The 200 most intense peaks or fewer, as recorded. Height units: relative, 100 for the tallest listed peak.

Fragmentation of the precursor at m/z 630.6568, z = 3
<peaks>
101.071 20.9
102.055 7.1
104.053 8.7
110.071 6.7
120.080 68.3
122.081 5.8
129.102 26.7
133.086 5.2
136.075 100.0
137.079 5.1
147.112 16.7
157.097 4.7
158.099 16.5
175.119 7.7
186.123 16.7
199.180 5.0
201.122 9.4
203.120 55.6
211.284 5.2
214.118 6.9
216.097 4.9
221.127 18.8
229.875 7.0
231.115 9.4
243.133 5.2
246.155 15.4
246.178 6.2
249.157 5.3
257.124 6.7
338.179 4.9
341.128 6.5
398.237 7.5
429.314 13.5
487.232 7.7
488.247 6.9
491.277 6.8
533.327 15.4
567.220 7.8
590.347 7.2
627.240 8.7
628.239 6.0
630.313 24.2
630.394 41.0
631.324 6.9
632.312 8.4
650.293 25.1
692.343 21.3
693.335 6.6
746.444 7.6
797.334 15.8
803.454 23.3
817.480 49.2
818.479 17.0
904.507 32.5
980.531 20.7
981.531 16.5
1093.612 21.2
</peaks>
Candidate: MVGAQYM[+15.9949]LYGNLSSIVK
Certainty: very strong, 99%
Other contenders: none close
Mods: oxidation on M7
Chemical formula: C84H136N20O25S2
Share of listed intensity explained: 50%
Backbone bonds with an ion: 9 of 16
Protein match: Penicillin-binding protein activator LpoB (VC_1894, Q9KQV4)
Species: Vibrio cholerae
Residues the ladder does not order: M1-V2, G3-Q5, G10-L12, S13-I15
Interpreted peaks:
101.071,Q immonium
104.053,M immonium
129.102,y1-H2O
136.075,Y immonium
137.079,Y immonium M+1
147.112,y1
157.097,internal VG
201.122,internal LS
203.120,a2
231.115,b2
246.178,y2
257.124,internal GAQ
487.232,b5
533.327,y5
650.293,b6
797.334,b7
817.480,y8
818.479,y8 M+1
980.531,y9
981.531,y9 M+1
1093.612,y10

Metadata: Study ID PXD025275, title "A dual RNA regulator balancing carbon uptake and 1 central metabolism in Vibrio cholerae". The sample was obtained from Vibrio cholerae O1 biovar El Tor str. N16961. Conditions of this sample: material: cell lysate immunoprecipitate; genotype: wild type with empty vector control; treatment: anti-FLAG pull-down; medium: LB; time: mid-log phase. Digested with trypsin. Spectra were recorded on Q Exactive Plus using HCD fragmentation.